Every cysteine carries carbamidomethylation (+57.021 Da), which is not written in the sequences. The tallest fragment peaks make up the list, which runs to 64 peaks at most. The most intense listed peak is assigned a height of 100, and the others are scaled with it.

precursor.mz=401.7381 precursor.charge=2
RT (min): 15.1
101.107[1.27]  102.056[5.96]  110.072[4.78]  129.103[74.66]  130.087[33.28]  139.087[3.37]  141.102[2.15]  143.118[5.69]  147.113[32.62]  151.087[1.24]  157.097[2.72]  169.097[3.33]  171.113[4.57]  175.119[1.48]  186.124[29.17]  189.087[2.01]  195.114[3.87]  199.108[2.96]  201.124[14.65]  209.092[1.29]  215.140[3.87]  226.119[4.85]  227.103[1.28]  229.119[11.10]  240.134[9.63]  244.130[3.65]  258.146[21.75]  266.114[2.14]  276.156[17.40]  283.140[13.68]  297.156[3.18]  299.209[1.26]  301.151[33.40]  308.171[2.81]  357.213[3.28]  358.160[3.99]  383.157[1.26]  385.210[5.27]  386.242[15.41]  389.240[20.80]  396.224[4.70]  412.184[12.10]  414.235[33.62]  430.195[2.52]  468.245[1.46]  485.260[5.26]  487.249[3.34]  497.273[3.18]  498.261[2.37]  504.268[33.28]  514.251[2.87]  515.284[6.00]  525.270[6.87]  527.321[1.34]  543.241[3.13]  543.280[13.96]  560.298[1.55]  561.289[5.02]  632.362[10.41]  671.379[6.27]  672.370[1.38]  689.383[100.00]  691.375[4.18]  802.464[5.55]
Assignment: IGKDIEK - 99%
Formula: C35H63N9O12
Calculated mass: 801.4596 Da
Error: +2.5 ppm
Explained intensity: 78%
Backbone bonds with an ion: 6 of 6
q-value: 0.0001
Residues whose order the peaks leave open: none
Ion assignments:
101.107[1.27][imm(K)]  102.056[5.96][imm(E)]  110.072[4.78][unknown]  129.103[74.66][y1-H2O]  130.087[33.28][y1-NH3]  139.087[3.37][unknown]  141.102[2.15][unknown]  143.118[5.69][a2]  147.113[32.62][y1]  151.087[1.24][unknown]  157.097[2.72][unknown]  169.097[3.33][unknown]  171.113[4.57][b2]  175.119[1.48][unknown]  186.124[29.17][GK internal]  189.087[2.01][unknown]  195.114[3.87][unknown]  199.108[2.96][b4-NH3^2+]  201.124[14.65][DI-CO internal]  209.092[1.29][unknown]  215.140[3.87][unknown]  226.119[4.85][unknown]  227.103[1.28][unknown]  229.119[11.10][DI internal]  240.134[9.63][unknown]  244.130[3.65][KD internal]  258.146[21.75][y2-H2O]  266.114[2.14][unknown]  276.156[17.40][y2]  283.140[13.68][unknown]  297.156[3.18][unknown]  299.209[1.26][b3]  301.151[33.40][GKD internal]  308.171[2.81][y5-NH3^2+]  357.213[3.28][KDI internal]  358.160[3.99][DIE internal]  383.157[1.26][unknown]  385.210[5.27][unknown]  386.242[15.41][a4]  389.240[20.80][y3]  396.224[4.70][b4-H2O]  412.184[12.10][unknown]  414.235[33.62][b4]  430.195[2.52][unknown]  468.245[1.46][unknown]  485.260[5.26][unknown]  487.249[3.34][unknown]  497.273[3.18][unknown]  498.261[2.37][unknown]  504.268[33.28][y4]  514.251[2.87][unknown]  515.284[6.00][unknown]  525.270[6.87][unknown]  527.321[1.34][b5]  543.241[3.13][unknown]  543.280[13.96][unknown]  560.298[1.55][unknown]  561.289[5.02][unknown]  632.362[10.41][y5]  671.379[6.27][y6-H2O]  672.370[1.38][unknown]  689.383[100.00][y6]  691.375[4.18][unknown]  802.464[5.55][precursor]

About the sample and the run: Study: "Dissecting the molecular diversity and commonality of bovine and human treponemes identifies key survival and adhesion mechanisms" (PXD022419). Sample details: material: cell pellet. The enzyme used for digestion was trypsin. Data acquired on Q Exactive.